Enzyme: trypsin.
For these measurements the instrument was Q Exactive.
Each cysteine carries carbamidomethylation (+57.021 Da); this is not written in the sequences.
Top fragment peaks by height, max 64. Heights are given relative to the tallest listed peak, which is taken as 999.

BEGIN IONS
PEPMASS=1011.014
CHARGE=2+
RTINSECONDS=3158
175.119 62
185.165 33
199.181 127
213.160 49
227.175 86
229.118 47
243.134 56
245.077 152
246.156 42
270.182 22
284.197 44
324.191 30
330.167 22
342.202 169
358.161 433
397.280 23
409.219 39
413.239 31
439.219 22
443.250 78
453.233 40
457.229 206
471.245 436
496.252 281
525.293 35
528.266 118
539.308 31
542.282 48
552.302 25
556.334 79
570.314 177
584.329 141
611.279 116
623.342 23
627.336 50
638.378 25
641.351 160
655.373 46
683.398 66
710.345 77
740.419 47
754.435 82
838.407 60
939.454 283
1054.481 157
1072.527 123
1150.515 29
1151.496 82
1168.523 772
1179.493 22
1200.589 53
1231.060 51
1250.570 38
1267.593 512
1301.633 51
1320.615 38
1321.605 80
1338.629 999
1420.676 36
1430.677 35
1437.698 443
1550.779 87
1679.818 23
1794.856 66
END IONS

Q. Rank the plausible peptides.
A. {"IIDELVAVNDTQVDSYAR": "99%"}

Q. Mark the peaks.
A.
175.119	y1
185.165	LV-CO internal
199.181	a2
213.160	LV internal
227.175	b2
229.118	ID internal
243.134	EL internal
245.077	DE internal
246.156	y2
270.182	VAV internal
284.197	LVA internal
324.191	b3-H2O
342.202	b3
358.161	IDE internal
409.219	y3
413.239	ELVA internal
443.250	a4
453.233	b4-H2O
457.229	DELV internal
471.245	b4
496.252	y4
556.334	a5
584.329	b5
611.279	y5
683.398	b6
710.345	y6
754.435	b7
838.407	y7
939.454	y8
1054.481	y9
1150.515	y10-H2O
1151.496	y10-NH3
1168.523	y10
1250.570	y11-NH3
1267.593	y11
1320.615	y12-H2O
1321.605	y12-NH3
1338.629	y12
1420.676	y13-NH3
1437.698	y13
1550.779	y14
1679.818	y15
1794.856	y16

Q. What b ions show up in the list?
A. b2, b3, b4, b5, b6 and b7.

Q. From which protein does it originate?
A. Branched-chain amino acid aminotransferase (FRAAL4661, Q0RGT3), residues 95 to 112.

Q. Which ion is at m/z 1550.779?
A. The signal at m/z 1550.779 is annotated y14: the last 14 residues (LVAVNDTQVDSYAR), charge 1+.

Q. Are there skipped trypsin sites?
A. Count: 0.